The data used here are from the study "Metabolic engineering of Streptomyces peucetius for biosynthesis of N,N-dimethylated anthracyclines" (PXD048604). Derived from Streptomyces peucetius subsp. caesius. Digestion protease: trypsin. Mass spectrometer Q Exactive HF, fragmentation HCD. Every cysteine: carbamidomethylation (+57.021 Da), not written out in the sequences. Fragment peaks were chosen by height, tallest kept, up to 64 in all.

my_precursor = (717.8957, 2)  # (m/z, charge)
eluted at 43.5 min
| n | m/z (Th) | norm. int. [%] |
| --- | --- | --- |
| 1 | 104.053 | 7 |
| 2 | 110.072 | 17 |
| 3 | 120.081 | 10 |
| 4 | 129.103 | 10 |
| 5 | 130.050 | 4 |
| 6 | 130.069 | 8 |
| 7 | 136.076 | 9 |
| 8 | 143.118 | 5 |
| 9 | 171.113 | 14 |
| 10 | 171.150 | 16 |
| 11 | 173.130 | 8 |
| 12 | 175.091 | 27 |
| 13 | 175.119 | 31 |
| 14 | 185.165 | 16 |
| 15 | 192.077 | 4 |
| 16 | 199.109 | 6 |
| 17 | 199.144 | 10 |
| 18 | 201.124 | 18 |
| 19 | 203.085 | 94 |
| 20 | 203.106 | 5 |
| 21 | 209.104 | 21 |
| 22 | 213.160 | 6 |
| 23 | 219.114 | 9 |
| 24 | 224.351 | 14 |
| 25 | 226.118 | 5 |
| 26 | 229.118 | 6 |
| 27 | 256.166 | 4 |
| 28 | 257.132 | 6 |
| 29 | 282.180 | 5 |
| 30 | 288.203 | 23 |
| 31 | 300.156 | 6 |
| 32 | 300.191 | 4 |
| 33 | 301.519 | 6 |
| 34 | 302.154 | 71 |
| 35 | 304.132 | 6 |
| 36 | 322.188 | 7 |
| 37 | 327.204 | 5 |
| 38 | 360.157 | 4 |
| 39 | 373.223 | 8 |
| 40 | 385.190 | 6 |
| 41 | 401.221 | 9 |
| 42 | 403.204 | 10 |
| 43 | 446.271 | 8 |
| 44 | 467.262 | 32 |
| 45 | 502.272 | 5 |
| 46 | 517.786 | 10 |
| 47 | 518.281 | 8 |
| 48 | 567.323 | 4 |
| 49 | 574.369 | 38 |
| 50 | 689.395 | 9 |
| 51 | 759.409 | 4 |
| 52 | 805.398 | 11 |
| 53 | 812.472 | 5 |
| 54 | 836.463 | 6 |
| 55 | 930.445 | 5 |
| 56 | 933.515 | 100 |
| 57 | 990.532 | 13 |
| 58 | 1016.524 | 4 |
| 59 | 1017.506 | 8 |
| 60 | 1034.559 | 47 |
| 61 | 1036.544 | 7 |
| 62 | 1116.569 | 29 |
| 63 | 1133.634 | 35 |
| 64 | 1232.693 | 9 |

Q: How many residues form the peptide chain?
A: Length: 13 residues.

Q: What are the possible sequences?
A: MAVVTPFDKSALR (99%)

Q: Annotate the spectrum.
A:
  104.053 immonium M
  120.081 immonium F
  143.118 int(AV-CO)
  171.113 int(AV)
  171.150 int(VV-CO)
  173.130 int(VT-CO)
  175.091 a2
  175.119 y1
  199.109 int(TP)
  199.144 int(VV)
  201.124 int(VT)
  203.085 b2
  282.180 int(VVT-H2O)
  288.203 y2
  300.191 int(VVT)
  302.154 b3
  360.157 int(PFD)
  401.221 b4
  446.271 y4
  467.262 y8²⁺
  502.272 b5
  517.786 y9²⁺
  567.323 y10²⁺
  574.369 y5
  689.395 y6
  836.463 y7
  933.515 y8
  1034.559 y9
  1133.634 y10
  1232.693 y11

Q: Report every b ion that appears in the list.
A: b2, b3, b4 and b5.